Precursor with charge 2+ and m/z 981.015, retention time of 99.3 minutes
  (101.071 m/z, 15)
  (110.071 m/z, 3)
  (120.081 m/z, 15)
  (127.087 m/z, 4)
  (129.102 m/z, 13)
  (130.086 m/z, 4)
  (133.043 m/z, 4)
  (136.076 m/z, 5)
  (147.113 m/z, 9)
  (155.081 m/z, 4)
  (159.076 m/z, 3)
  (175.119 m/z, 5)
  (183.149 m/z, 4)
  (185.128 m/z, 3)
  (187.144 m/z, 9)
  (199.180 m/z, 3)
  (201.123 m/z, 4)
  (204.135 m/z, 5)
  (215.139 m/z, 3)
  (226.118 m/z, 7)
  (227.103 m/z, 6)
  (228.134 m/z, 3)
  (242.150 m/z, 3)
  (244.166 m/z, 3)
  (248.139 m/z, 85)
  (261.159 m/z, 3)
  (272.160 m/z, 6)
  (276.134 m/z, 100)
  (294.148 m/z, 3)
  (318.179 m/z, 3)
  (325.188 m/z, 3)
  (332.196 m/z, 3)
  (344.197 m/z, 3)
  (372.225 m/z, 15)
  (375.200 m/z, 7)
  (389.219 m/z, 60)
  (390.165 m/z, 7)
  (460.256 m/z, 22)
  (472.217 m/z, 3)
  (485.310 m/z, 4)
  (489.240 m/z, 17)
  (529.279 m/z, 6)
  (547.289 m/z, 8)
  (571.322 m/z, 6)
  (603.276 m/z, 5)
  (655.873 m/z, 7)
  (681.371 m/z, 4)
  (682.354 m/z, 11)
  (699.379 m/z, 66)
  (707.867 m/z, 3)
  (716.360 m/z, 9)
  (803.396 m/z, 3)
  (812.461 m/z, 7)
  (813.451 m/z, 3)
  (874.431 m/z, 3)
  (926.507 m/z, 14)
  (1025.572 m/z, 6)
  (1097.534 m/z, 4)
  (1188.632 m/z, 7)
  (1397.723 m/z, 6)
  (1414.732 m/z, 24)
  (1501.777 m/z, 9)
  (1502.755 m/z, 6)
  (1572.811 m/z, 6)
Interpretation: [Carbamidomethyl]-AFLASPEYVNLPINGNGK (confidence 75%)
Measured neutral mass: 1960.015 Da
Fragment assignments:
147.113 y(1)+ +K
204.135 y(2)+ +G
318.179 y(3)+ +N
375.200 y(4)+ +G
489.240 y(5)+ +N
699.379 y(7)+ +PI
812.461 y(8)+ +L
926.507 y(9)+ +N
1025.572 y(10)+ +V
1188.632 y(11)+ +Y
1414.732 y(13)+ +PE
707.867 y(13)++
1501.777 y(14)+ +S
1572.811 y(15)+ +A
276.134 b(2)+ +[Carbamidomethyl]-AF
389.219 b(3)+ +L
460.256 b(4)+ +A
547.289 b(5)+ +S
129.102 y(1)-H2O+
130.086 y(1)-NH3+
472.217 y(5)-NH3+
682.354 y(7)-NH3+
1397.723 y(13)-NH3+
529.279 b(5)-H2O+
101.071 a(1)+
248.139 a(2)+
159.076 internal AS
185.128 internal LA
227.103 internal PE
228.134 internal NL
261.159 internal FL
272.160 internal LAS
325.188 internal NLP
332.196 internal FLA
390.165 internal PEY
603.276 internal PEYVN
716.360 internal PEYVNL
120.081 immonium F
136.076 immonium Y

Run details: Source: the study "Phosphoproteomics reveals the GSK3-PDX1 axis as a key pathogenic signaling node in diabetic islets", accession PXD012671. The study covers Homo sapiens and Mus musculus. Experimental condition: material: pancreatic islets. For digestion, trypsin was used. Which instrument and fragmentation? Q Exactive and HCD.